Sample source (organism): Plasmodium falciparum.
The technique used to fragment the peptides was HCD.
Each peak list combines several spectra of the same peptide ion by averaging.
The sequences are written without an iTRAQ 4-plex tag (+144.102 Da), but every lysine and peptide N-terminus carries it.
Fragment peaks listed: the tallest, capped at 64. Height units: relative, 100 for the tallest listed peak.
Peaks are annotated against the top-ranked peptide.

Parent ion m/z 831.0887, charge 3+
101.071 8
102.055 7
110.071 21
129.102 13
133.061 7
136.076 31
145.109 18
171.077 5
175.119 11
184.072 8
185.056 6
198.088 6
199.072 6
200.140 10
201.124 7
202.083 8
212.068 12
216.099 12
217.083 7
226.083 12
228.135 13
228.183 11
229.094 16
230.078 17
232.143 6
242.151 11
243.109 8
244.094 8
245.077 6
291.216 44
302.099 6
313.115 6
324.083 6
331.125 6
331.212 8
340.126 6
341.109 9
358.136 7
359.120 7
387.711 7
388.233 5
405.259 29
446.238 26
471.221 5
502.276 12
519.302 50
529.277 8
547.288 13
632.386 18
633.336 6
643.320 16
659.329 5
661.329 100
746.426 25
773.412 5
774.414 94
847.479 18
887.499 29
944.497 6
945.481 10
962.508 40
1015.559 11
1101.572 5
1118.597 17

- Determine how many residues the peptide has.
  Number of residues: 20.

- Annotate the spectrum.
  y1+ +K = 291.216, y2+ +N = 405.259, y3+ +N = 519.302, y4+ +I = 632.386, y5+ +N = 746.426, y6+ +T = 847.479, y7+ +D = 962.508, y9+ +GV = 1118.597, b1+ +S = 232.143, b2+ +V = 331.212, b3+ +D = 446.238, b4+ +T = 547.288, b5+ +N = 661.329, b6+ +I = 774.414, b7+ +L = 887.499, b8+ +Q = 1015.559, y2-NH3+ = 388.233, y3-NH3+ = 502.276, y7-H2O+ = 944.497, y7-NH3+ = 945.481, y9-NH3+ = 1101.572, b4-H2O+ = 529.277, b5-H2O+ = 643.320, a5+ = 633.336, internal TN-H2O = 198.088, internal DT-H2O = 199.072, internal NI-CO = 200.140, internal ND-CO = 202.083, internal TN = 216.099, internal DT = 217.083, internal NI = 228.135, internal NN = 229.094, internal ND = 230.078, internal LQ = 242.151, internal QN = 243.109, internal DE = 245.077, internal DEG = 302.099, internal DTN-H2O = 313.115, internal DTN = 331.125, internal NDE-H2O = 341.109, internal QND = 358.136, internal NDE = 359.120, internal LQND = 471.221, immonium Q = 101.071, immonium E = 102.055, whole tag = 145.109

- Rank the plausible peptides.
  SVDTNILQNDEGVDTNINNK, firm, 99%